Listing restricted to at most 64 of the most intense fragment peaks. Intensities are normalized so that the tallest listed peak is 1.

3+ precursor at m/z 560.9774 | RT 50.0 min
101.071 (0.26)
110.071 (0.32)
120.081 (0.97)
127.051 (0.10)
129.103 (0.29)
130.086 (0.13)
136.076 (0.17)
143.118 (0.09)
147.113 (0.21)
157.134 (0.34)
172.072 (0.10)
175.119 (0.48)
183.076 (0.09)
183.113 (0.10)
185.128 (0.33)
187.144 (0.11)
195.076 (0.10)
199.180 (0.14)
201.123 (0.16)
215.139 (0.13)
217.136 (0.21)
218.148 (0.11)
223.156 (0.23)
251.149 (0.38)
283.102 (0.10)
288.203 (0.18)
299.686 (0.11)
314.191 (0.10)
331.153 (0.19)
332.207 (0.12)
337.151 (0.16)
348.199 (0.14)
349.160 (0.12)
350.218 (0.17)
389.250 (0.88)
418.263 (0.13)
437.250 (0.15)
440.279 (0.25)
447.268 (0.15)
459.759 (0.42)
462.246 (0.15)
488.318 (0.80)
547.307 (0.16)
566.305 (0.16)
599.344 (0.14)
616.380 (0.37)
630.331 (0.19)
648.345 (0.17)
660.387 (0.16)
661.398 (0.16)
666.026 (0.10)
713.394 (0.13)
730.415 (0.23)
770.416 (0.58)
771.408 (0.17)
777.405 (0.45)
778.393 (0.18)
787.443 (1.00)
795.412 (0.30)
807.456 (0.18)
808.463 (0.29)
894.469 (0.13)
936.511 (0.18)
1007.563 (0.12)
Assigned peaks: Q immonium = 101.071 | H immonium = 110.071 | F immonium = 120.081 | internal GN = 172.072 | y1 = 175.119 | internal VT-H2O = 183.113 | internal TI-CO = 187.144 | b2-NH3 = 195.076 | internal VT = 201.123 | internal TI = 215.139 | internal HI-CO = 223.156 | internal HI = 251.149 | y2 = 288.203 | y5-H2O^2+ = 299.686 | b3-H2O = 331.153 | b3 = 349.160 | internal HIV = 350.218 | y3 = 389.250 | internal HIVS = 437.250 | internal PHIV = 447.268 | b4 = 462.246 | y4 = 488.318 | y5-NH3 = 599.344 | y5 = 616.380 | b6-H2O = 630.331 | b6 = 648.345 | y6-NH3 = 713.394 | y6 = 730.415 | y7-NH3 = 770.416 | b7-H2O = 777.405 | b7-NH3 = 778.393 | y7 = 787.443 | b7 = 795.412 | b8 = 894.469
Leading candidate: NPHIVSFVGNQVTIR, probability 0.99
Molecular formula: C75H121N23O21; Precursor mass error: -0.2 ppm; Share of listed intensity explained: 65%; Bond coverage: 11 of 14; Order not fixed by the main ion series: N1-H3, V5-S6
Further peaks fit a co-eluting peptide: IAQFLETVAK/2 at m/z 560.32, with y1 = 147.113 | b2 = 185.128 | y2 = 218.148 | y4 = 418.263 | y5 = 547.307 | y6 = 660.387 | y7 = 807.456

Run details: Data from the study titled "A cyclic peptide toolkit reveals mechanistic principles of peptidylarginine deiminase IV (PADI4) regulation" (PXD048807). The specimen is from Mus musculus. The sample: strain: E14 mouse embryonic stem cells; material: cell lysate; genotype: stable expression of human PADI4; extract: cyclic peptide pull-down. The enzyme used for digestion was trypsin. The mass spectrometer used was Q Exactive, with HCD as the fragmentation method.